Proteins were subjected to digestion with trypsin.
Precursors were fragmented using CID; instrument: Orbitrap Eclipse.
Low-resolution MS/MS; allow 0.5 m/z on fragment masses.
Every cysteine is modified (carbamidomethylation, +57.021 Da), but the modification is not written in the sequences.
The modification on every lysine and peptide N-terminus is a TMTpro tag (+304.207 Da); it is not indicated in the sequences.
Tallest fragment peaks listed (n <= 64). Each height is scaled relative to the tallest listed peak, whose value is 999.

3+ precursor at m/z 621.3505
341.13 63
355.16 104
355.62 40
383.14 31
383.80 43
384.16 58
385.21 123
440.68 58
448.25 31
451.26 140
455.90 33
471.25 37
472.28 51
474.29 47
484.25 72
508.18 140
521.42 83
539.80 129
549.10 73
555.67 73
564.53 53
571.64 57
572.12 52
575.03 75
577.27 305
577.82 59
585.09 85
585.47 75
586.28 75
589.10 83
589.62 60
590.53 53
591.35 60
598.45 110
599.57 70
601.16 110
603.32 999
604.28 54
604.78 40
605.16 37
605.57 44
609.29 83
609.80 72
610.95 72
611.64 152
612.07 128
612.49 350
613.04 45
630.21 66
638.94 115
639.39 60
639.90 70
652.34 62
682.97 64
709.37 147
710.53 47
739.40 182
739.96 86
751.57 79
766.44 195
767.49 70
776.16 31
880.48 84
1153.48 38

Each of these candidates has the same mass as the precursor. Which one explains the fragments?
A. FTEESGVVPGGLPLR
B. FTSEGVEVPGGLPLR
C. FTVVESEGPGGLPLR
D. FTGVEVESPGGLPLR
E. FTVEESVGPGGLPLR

Option C: FTVVESEGPGGLPLR.

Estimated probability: 99%
Matched peaks: 612.49 -> y6, 577.27 -> b8(2+), 766.44 -> y8, 739.40 -> b12(2+), 709.37 -> y7, 539.80 -> b7-18(2+), 385.21 -> y3, 355.16 -> y7(2+), 880.48 -> b5, 751.57 -> b4, 767.49 -> y8 iso1, 682.97 -> b11(2+), 652.34 -> b3, 710.53 -> y7 iso1, 383.80 -> y8(2+), 1153.48 -> b8, 448.25 -> y9(2+)